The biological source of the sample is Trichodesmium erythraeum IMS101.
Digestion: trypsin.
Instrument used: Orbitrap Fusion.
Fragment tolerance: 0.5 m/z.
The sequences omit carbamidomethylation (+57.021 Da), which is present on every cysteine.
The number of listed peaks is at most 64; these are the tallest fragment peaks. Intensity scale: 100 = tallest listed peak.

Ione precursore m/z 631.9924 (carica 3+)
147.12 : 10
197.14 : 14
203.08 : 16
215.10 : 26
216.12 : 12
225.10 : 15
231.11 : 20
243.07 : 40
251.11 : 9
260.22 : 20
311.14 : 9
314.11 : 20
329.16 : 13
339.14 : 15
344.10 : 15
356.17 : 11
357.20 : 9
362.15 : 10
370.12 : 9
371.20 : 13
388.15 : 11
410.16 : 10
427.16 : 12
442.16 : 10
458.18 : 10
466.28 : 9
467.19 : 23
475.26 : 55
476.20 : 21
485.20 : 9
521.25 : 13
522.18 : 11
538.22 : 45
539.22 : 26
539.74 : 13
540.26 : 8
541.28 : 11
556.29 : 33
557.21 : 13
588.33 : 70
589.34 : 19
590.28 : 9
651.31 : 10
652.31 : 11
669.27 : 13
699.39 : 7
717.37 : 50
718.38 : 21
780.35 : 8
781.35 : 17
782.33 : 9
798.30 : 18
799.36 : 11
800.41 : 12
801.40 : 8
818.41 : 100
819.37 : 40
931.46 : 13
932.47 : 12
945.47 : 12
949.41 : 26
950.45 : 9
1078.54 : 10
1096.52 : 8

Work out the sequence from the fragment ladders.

Precursor record: m/z 631.9924 | charge 3+ | neutral mass 1892.955 Da.

Starting from water plus a proton (19.018), the y series reads from the C-terminus:
y1 147.12: +128.10 = K/Q
y2 260.22: +113.10 = L/I
y3 388.15: +127.93 = K/Q
y4 475.26: +87.11 = S
y5 588.33: +113.07 = L/I
y6 717.37: +129.04 = E
y7 818.41: +101.04 = T
y8 949.41: +131.00 = M
y9 1096.52: +147.11 = F
Spacing between the final y ion and MH+: 797.44 = a gap that this step does not resolve

b series, read from the N-terminus, starting from a proton (1.007):
b2 243.07: +242.06 = a mass that would fit E + L/I, or K/Q + N
b4 485.20: +242.13 = a mass that would fit E + L/I, or K/Q + N
b5 556.29: +71.09 = A
b6 669.27: +112.98 = L/I
b7 798.30: +129.03 = E
b8 945.47: +147.17 = F

What the steps support is (242.06 Da)(242.13 Da)ALEFMTELS(K/Q)L(K/Q); they leave the rest open. I and L are not distinguished.

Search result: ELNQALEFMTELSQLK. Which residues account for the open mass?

242.06: EL, 242.127 by calculation
242.13: NQ, 242.102 by calculation
Its calculated mass is 1892.955 Da, and the precursor gives 1892.955.

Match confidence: high, 99%
Fragment ions: y1 147.12; y2 260.22; y3 388.15; y4 475.26; y5 588.33; y6 717.37; y7 818.41; y8 949.41; y9 1096.52; b2 243.07; b4 485.20; b5 556.29; b6 669.27; b7 798.30; b8 945.47; y3-NH3 371.20; y4-NH3 458.18; y6-H2O 699.39; y7-H2O 800.41; y8-H2O 931.46; y9-H2O 1078.54; b2-H2O 225.10; b3-H2O 339.14; b4-H2O 467.19; b5-H2O 538.22; b6-H2O 651.31; b6-NH3 652.31; b7-H2O 780.35; b7-NH3 781.35; a2 215.10; a3 329.16; y4 13C 476.20; b5 13C 557.21; y6 13C 718.38; b7-NH3 13C 782.33; b7 13C 799.36; y7 13C 819.37; y8 13C 950.45